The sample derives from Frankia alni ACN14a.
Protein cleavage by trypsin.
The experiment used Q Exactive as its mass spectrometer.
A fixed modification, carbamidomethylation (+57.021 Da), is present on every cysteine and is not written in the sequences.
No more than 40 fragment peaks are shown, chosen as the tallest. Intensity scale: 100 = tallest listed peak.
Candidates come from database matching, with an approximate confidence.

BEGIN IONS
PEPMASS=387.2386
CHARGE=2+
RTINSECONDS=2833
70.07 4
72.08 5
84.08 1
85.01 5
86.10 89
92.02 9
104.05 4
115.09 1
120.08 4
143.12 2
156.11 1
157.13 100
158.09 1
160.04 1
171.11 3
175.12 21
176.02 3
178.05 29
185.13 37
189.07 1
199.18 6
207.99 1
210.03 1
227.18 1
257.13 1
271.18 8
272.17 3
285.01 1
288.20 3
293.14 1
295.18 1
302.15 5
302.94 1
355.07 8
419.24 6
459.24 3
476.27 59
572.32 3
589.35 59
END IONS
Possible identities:
1) ALLGMLR - 85%
2) ALIGMLR - 15%
Leucine and isoleucine cannot be told apart here.
Modifications: none
Monoisotopic mass: 772.4629 Da
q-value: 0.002
Order taken from the database: A1-L2
Peak labels (top candidate): 86.10 Imm-L/I; 104.05 Imm-M; 143.12 int. LG-28; 157.13 a2; 158.09 y1-17; 171.11 int. LG; 175.12 y1; 185.13 b2; 189.07 int. GM; 199.18 int. LL-28; 227.18 int. LL; 271.18 y2-17; 288.20 y2; 295.18 y5^2; 302.15 int. LGM; 419.24 y3; 459.24 y4-17; 476.27 y4; 572.32 y5-17; 589.35 y5